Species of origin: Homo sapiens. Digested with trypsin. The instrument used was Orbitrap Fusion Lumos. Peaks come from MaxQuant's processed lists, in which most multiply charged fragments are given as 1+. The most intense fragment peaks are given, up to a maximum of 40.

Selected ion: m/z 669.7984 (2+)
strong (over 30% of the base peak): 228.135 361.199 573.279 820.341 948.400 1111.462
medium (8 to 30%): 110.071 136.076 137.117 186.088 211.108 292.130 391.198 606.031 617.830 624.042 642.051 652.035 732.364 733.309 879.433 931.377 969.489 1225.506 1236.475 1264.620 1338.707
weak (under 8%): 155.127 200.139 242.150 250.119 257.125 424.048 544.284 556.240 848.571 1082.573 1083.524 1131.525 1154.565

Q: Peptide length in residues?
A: It contains 10 residues.

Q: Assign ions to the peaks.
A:
* 361.199 = y2 +WR
* 573.279 = y4 +PD
* 733.309 = y5 +C[Carbamidomethyl]
* 820.341 = y6 +S
* 948.400 = y7 +Q
* 1111.462 = y8 +Y
* 556.240 = y8²⁺
* 1225.506 = y9 +N
* 228.135 = b2 +IN
* 391.198 = b3 +Y
* 931.377 = y7-NH3
* 211.108 = b2-NH3
* 200.139 = a2
* 292.130 = YQ internal
* 136.076 = imm(Y)

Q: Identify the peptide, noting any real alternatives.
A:
#1 INYQSC[Carbamidomethyl]PDWR (0.99)

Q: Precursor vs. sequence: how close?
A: m/z calculated: 669.7984. Resulting error: 0.0 ppm.

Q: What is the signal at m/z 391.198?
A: m/z 391.198 is identified as b3, representing the first 3 residues (INY), charge 1+.

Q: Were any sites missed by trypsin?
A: It has none.

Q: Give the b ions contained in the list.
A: b2 and b3.